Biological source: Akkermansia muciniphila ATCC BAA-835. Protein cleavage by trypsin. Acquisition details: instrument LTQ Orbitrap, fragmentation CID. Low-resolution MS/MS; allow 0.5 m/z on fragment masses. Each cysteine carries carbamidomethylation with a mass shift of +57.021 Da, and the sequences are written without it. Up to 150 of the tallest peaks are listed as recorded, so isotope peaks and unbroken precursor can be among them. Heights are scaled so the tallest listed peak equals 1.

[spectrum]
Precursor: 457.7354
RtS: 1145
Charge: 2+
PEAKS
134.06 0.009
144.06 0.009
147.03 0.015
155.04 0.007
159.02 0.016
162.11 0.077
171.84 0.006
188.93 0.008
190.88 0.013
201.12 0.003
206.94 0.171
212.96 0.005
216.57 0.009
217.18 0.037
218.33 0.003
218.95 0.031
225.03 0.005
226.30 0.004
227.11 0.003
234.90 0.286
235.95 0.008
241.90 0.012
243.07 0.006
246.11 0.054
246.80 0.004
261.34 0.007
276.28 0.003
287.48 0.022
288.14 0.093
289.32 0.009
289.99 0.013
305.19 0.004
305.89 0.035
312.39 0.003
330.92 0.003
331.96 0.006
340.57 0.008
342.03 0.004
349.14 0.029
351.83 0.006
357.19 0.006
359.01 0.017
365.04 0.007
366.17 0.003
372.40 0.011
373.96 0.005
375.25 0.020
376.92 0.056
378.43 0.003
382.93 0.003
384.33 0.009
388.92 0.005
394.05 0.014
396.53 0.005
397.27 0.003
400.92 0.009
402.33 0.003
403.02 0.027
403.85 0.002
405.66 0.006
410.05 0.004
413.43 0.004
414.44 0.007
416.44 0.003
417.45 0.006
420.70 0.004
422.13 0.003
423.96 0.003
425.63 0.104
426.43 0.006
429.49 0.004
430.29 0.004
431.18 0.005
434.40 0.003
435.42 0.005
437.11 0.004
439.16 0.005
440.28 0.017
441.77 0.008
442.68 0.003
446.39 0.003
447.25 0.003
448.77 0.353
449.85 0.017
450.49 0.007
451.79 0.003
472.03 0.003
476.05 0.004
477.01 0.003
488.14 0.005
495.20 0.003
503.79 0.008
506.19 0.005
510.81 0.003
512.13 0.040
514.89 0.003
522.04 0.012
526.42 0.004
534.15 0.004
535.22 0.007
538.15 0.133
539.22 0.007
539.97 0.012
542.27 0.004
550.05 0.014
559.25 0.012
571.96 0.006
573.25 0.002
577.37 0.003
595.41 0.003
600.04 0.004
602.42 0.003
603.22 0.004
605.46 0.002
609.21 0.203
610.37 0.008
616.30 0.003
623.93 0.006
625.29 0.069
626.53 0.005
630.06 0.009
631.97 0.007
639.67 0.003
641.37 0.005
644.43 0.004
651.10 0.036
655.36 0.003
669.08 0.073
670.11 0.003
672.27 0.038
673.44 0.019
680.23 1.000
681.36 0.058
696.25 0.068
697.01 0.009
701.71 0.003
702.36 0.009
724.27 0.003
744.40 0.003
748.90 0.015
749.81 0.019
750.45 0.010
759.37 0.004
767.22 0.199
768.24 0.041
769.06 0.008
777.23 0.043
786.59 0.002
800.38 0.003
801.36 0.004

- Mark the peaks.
  246.11: y2 +VK
538.15: y4 +YE
609.21: y5 +A
680.23: y6 +A
767.22: y7 +S
234.90: b2 +FS
305.89: b3 +A
376.92: b4 +A
669.08: b6 +YE
768.24: b7 +V
288.14: b3-H2O
651.10: b6-H2O
206.94: a2
349.14: a4
512.13: a5
448.77: precursor-H2O(2+)
539.22: y4 13C
610.37: y5 13C
670.11: b6 13C
681.36: y6 13C
769.06: b7 13C

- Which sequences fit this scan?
  - FSAAYEVK (prob. 99%)

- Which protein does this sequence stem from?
  Uncharacterized protein (Amuc_0513, B2UNY1), residues 571 to 578.

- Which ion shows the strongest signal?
  The peak at m/z 680.23 is y6: the last 6 residues (AAYEVK), charge 1+.

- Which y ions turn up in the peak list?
  y2, y4, y5, y6 and y7.

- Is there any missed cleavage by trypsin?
  No missed sites.